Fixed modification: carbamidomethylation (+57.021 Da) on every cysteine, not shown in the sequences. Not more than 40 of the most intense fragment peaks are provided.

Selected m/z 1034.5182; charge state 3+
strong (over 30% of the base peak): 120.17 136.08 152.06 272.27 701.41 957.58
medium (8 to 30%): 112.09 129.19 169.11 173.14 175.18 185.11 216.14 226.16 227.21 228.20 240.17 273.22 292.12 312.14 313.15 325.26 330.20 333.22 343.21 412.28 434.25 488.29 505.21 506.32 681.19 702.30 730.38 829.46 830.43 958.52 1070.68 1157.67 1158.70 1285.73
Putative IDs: {"QTLYQLMDGLNTFYQQSLQQPVATSAR": "high"}
PTMs: none
Chemical formula: C136H213N37O44S
Share of listed intensity explained: 56%
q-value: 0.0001
Source protein: DNA primase (dnaG, P0ABS6)
Position in protein: 114-140
Neutral mass: 3100.533 Da
Annotation:
175.18,y1
333.22,y3
434.25,y4
505.21,y5
701.41,y7
829.46,y8
957.58,y9
1070.68,y10
1157.67,y11
1285.73,y12
343.21,b3
228.20,y2-H2O
325.26,b3-H2O
730.38,b6-NH3
488.29,b4-H2O or y5-NH3
120.17,F immonium
136.08,Y immonium
702.30,y7 M+1
830.43,y8 M+1
958.52,y9 M+1
1158.70,y11 M+1

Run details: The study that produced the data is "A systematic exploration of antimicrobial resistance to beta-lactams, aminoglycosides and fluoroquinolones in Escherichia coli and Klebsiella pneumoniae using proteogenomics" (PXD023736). Sample source (organism): Escherichia coli. Overnight Mueller-Hinton II broth cultures pelleted; lysis in deoxycholate buffer with heat and sonication, reduction, alkylation, acetone precipitation, trypsin digestion; nano-LC C18 90-min gradient, Orbitrap Fusion Lumos DDA, HCD with ion trap MS/MS. Recorded for this sample: material: cell pellet; medium: Mueller-Hinton II broth; time: overnight culture. For digestion, trypsin was used. The spectra come from Orbitrap Fusion Lumos, and fragmentation was by HCD. Low-resolution MS/MS; allow 0.5 m/z on fragment masses.